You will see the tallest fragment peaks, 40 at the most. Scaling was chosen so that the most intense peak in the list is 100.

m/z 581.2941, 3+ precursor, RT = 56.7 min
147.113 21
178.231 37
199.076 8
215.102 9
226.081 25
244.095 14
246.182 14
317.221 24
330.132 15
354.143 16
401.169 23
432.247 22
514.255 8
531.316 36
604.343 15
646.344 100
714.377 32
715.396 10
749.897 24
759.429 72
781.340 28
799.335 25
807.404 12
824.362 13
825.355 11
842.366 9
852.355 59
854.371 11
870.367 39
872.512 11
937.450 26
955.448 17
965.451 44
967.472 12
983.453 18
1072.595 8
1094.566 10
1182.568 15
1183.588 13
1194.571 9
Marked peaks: y1 at 147.11; DV internal at 215.10; b2-H2O at 226.08; b2 at 244.10; y2 at 246.18; y3 at 317.22; DVD internal at 330.13; b4-H2O at 354.14; DVDA internal at 401.17; y4 at 432.25; y5 at 531.32; y11++ at 604.34; y6 at 646.34; y13++ at 714.38; y14++ at 749.90; y7 at 759.43; b7 at 799.34; a8 at 842.37; b8-H2O at 852.36; b8 at 870.37; y8 at 872.51; b9-H2O at 965.45; b9 at 983.45; y10 at 1094.57
Candidate: ENAGYIEALLDVDAVK plus a sodium ion in place of a proton (+21.982 Da), site not determined (strong, 90%)
Neutral mass: 1740.860 Da

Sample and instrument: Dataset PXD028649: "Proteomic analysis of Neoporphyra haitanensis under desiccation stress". The biological material was derived from Pyropia haitanensis. Experimental condition: material: thalli; treatment: hydrated (control). Proteolysis was carried out with trypsin. Instrument = Orbitrap Fusion Lumos; fragmentation = HCD.